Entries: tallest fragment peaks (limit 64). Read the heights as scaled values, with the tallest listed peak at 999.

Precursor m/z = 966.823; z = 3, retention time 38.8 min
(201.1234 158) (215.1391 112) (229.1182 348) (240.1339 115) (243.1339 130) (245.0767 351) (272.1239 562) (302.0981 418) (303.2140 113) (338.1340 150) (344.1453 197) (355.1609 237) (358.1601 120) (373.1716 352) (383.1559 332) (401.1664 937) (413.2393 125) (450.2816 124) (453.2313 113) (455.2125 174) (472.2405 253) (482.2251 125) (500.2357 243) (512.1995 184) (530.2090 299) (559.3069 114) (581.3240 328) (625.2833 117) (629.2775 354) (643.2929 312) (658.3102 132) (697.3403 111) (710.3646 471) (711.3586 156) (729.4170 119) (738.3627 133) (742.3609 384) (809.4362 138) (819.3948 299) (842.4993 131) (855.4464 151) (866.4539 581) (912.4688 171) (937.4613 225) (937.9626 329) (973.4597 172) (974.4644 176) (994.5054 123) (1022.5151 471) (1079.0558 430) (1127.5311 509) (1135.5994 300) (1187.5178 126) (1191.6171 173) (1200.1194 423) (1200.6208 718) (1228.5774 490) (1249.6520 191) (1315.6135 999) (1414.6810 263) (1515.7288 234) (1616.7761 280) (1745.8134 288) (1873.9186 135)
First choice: VGDEVEIIGIKETTVSTC(+57.02)TGVEMFRK - secure, 99%
Intensity explained: 80%; Bond coverage: 21 of 25; From protein: Elongation factor Tu (tuf, B6ENS0)
Peaks accounted for: [(1315.6135, "y11"), (401.1664, "b4"), (1200.6208, "y21²⁺ iso1"), (866.4539, "y7"), (272.1239, "b3"), (1127.5311, "y9"), (1228.5774, "y10"), (710.3646, "y5"), (1022.5151, "y18²⁺"), (1079.0558, "y19²⁺"), (1200.1194, "y21²⁺"), (302.0981, "GDE internal"), (742.3609, "b7"), (629.2775, "b6"), (373.1716, "a4"), (245.0767, "DE internal"), (229.1182, "EV internal"), (383.1559, "b4-H2O"), (937.9626, "y16²⁺ iso1"), (581.3240, "y4"), (1135.5994, "y20²⁺"), (1745.8134, "y15"), (1616.7761, "y14"), (1414.6810, "y12"), (472.2405, "a5"), (500.2357, "b5"), (1515.7288, "y13"), (937.4613, "y16²⁺"), (344.1453, "DEV internal"), (1249.6520, "y22²⁺"), (912.4688, "b9"), (201.1234, "TV internal"), (855.4464, "b8"), (809.4362, "y6"), (1873.9186, "y16"), (658.3102, "y11²⁺"), (243.1339, "EI internal"), (482.2251, "b5-H2O"), (413.2393, "EIIG internal"), (450.2816, "y3"), (358.1601, "EVE internal"), (303.2140, "y2"), (215.1391, "EI-CO internal")]

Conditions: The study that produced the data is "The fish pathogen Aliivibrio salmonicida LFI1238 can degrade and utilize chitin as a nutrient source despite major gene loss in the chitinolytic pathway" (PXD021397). Species sampled: Aliivibrio salmonicida LFI1238. Cultures in minimal medium with 1% beta-chitin harvested at mid-exponential phase; supernatant, pellet and chitin-bound fractions; BugBuster lysis, TCA precipitation, short SDS-gel cleanup, in-gel trypsin digestion, C18 ZipTip; label-free LC-MS/MS on Q Exactive. Digested with trypsin. Acquired on Q Exactive with HCD.